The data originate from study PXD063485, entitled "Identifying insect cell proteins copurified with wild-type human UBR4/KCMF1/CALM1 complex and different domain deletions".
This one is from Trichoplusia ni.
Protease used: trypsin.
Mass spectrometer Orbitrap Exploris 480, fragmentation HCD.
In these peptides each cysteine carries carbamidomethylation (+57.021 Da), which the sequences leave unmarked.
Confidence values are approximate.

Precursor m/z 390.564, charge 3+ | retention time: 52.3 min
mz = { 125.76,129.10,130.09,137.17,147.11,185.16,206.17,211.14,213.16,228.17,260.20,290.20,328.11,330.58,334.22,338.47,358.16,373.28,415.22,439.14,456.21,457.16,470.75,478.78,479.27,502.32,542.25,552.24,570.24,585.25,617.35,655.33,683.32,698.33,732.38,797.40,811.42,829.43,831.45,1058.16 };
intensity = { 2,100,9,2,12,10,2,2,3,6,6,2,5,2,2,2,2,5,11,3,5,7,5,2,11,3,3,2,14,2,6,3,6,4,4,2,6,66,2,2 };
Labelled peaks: 129.10 y1-H2O, 130.09 y1-NH3, 147.11 y1, 185.16 a2, 211.14 b4-NH3(2+), 213.16 b2, 228.17 int(VK), 260.20 y2, 328.11 int(PDD), 358.16 int(DEL), 373.28 y3, 415.22 y7(2+), 456.21 int(KPDD), 457.16 int(PDDE), 470.75 y8-NH3(2+), 479.27 y8(2+), 502.32 y4, 570.24 int(PDDEL), 617.35 y5, 683.32 int(PDDELL), 732.38 y6, 797.40 b7, 811.42 y7-H2O, 829.43 y7
Best hit: LVKPDDELLK
Confidence: secure
Mods: none | Chemical formula: C53H92N12O17 | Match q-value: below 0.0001 | Observed mass: 1168.670 Da